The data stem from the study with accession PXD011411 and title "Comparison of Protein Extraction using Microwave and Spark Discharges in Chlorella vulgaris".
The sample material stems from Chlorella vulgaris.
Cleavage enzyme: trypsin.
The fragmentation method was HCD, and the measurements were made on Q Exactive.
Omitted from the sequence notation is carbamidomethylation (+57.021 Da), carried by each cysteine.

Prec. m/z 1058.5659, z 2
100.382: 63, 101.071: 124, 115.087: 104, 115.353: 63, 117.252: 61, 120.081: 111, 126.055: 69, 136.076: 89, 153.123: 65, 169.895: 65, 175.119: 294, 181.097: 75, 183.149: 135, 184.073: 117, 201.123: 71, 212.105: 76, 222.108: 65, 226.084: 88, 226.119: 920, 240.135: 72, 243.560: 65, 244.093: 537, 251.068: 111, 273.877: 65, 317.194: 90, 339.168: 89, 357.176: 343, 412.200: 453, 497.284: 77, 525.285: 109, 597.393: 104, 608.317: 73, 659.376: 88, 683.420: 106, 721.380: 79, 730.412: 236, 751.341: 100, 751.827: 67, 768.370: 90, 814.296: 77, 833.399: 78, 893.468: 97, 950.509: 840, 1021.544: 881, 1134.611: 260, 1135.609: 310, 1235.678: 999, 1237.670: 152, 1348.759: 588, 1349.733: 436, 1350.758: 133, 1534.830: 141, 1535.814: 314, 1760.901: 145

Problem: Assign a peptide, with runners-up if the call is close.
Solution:
  QDLPQWLTLAGYAASAIAAR | 99%

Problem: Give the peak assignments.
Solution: [(101.071, "a1"), (136.076, "immonium Y"), (175.119, "y1"), (226.084, "b2-H2O"), (226.119, "internal PQ"), (244.093, "b2"), (317.194, "y3"), (339.168, "b3-H2O"), (357.176, "b3"), (412.200, "internal PQW"), (525.285, "internal LPQW"), (659.376, "y7"), (730.412, "y8"), (751.341, "b6-NH3"), (768.370, "b6"), (893.468, "y9"), (950.509, "y10"), (1021.544, "y11"), (1134.611, "y12"), (1135.609, "y12+i"), (1235.678, "y13"), (1348.759, "y14"), (1534.830, "y15")]

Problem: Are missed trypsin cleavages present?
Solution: None.

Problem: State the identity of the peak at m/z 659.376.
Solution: Peak at m/z 659.376, assigned y7: the last 7 residues (ASAIAAR), charge 1+.